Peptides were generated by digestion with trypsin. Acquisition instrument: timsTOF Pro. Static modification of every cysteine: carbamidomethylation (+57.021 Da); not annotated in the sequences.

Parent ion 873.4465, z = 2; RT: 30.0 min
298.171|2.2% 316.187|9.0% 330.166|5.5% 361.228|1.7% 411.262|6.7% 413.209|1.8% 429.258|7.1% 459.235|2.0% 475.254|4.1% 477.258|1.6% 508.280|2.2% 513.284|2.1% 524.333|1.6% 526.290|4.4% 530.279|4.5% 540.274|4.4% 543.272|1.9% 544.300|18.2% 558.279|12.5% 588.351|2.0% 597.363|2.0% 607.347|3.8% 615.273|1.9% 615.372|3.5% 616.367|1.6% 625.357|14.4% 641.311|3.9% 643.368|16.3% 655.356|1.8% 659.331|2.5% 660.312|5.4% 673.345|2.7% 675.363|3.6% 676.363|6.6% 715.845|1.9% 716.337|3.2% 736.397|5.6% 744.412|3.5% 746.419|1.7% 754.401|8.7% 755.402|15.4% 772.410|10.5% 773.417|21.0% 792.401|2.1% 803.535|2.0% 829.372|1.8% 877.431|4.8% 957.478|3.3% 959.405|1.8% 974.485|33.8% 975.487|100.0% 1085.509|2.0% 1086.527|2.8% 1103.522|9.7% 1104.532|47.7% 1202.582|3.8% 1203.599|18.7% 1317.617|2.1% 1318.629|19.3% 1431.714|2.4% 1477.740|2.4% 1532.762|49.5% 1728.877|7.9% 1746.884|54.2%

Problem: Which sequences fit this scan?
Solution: TITLDVEPSDSIDNVK, probability 99%

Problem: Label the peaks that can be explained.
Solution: 974.485 y9+, 544.300 b5+, 643.368 b6+, 625.357 b6-H2O+, 772.410 b7+, 1103.522 y10+, 316.187 b3+, 754.401 b7-H2O+, 411.262 b4-H2O+, 330.166 internal-TLD, 877.431 y8+, 526.290 b5-H2O+, 475.254 y4+, 1202.582 y11+, 675.363 y6+, 615.372 a6+, 744.412 a7+, 298.171 b3-H2O+, 1317.617 y12+, 1085.509 y10-H2O+, 715.845 y13++

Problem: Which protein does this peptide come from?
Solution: Ubiquitin-40S ribosomal protein S27a (L914_10173, W2IXD3), residues 12 to 27; the same sequence is also encoded elsewhere (other genes: 9).